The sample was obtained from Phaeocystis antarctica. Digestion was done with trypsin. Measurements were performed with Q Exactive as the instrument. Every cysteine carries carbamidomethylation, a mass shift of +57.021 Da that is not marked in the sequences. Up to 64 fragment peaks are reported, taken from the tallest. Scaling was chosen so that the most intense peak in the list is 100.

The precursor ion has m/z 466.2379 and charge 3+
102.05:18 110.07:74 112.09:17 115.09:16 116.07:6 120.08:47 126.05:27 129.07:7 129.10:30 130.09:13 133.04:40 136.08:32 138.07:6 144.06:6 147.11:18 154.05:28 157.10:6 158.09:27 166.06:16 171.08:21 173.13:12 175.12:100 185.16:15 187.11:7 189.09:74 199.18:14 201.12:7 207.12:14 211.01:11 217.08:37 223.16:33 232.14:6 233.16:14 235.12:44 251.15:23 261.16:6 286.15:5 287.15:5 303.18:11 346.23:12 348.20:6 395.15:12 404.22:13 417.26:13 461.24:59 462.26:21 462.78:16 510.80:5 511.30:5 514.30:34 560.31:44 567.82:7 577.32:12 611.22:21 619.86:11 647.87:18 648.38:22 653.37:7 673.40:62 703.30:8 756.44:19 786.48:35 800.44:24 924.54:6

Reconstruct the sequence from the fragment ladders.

Since the precursor at m/z 466.2379 has charge 3+, its neutral mass is 1395.692 Da.

Starting from water plus a proton (19.018), the y series reads from the C-terminus:
y1 175.12: +156.10 = R
y2 232.14: +57.02 = G
y3 303.18: +71.04 = A
y4 404.22: +101.04 = T
y5 461.24: +57.02 = G
y6 560.31: +99.07 = V
y7 673.40: +113.09 = L/I
y8 786.48: +113.08 = L/I
Step from the final y ion to the whole peptide (MH+): 610.22 = an open gap

The b series goes from the N-terminus, and its starting value is a proton (1.007):
b2 217.08: +216.07 = a gap that may be D + T, or E + S (this step gives no order)
b? 611.22: +394.14 = an open gap

Combined: (216.07 Da)(394.14 Da)LLVGTAGR. These steps give only the mass of each gap. Read L as L or I.

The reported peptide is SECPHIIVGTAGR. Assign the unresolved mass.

- SE: calculated 216.075, observed 216.07
- C[+57.0215]PH: calculated 394.142, observed 394.14
Calculated mass 1395.693 Da; observed 1395.692 Da.

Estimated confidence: confident
Ions assigned:
102.05 → imm. E
110.07 → imm. H
112.09 → imm. R-NH3
129.07 → int. AG
129.10 → int. VG-CO
133.04 → imm. C(cam)
157.10 → int. VG
158.09 → y(1)-NH3
175.12 → y(1)
189.09 → a(2)
207.12 → int. PH-CO
217.08 → b(2)
223.16 → int. HI-CO
232.14 → y(2)
235.12 → int. PH
251.15 → int. HI
286.15 → y(3)-NH3
303.18 → y(3)
348.20 → int. PHI
395.15 → int. CPH
404.22 → y(4)
461.24 → y(5)
510.80 → y(10)^2+
511.30 → y(10)^2+ M+1
560.31 → y(6)
611.22 → b(5)
673.40 → y(7)
786.48 → y(8)